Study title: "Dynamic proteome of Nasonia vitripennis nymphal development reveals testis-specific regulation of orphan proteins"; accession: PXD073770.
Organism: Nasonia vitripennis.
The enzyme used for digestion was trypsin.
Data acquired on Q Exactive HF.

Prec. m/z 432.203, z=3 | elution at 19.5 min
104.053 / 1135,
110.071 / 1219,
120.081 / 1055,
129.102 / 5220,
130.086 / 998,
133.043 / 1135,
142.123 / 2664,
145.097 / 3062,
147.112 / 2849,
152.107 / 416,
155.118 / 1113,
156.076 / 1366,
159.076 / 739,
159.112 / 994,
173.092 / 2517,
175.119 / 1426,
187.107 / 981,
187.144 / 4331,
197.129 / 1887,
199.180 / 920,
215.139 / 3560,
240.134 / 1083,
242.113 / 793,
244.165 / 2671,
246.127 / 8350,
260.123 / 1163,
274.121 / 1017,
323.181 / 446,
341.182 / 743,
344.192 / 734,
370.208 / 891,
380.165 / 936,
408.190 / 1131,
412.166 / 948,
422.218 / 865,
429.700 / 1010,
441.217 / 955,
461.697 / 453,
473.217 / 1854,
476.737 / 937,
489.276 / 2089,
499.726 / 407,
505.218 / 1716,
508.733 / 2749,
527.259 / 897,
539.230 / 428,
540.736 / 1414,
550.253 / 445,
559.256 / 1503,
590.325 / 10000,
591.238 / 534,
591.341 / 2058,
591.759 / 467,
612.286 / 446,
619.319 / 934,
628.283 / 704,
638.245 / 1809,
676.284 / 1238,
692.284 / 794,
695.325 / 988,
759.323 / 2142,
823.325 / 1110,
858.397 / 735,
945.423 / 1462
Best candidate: ITASVM(ox)HMGGM(ox)K
Match confidence: 90%
Lower-ranked matches: none close
Modified residues: oxidation on M6 and oxidation on M11; Elemental formula: C52H91N15O17S3; Calculated monoisotopic mass: 1293.5880 Da; Bond coverage: 8 of 11; Measured neutral mass: 1293.587 Da
What each peak is:
- y1, 147.112
- y4, 408.190
- y5, 539.230
- y6, 676.284
- y7, 823.325
- y7^2+, 412.166
- y8^2+, 461.697
- y9^2+, 505.218
- y10^2+, 540.736
- b2, 215.139
- y1-18, 129.102
- y1-17, 130.086
- y4-64, 344.192
- y7-64, 759.323
- y7-64^2+, 380.165
- y8-64, 858.397
- y8-64^2+, 429.700
- y9-64, 945.423
- y9-64^2+, 473.217
- y10-64^2+, 508.733
- b2-18, 197.129
- a2, 187.144
- int TAS-18, 242.113
- int TAS, 260.123
- imm(M), 104.053
- imm(H), 110.071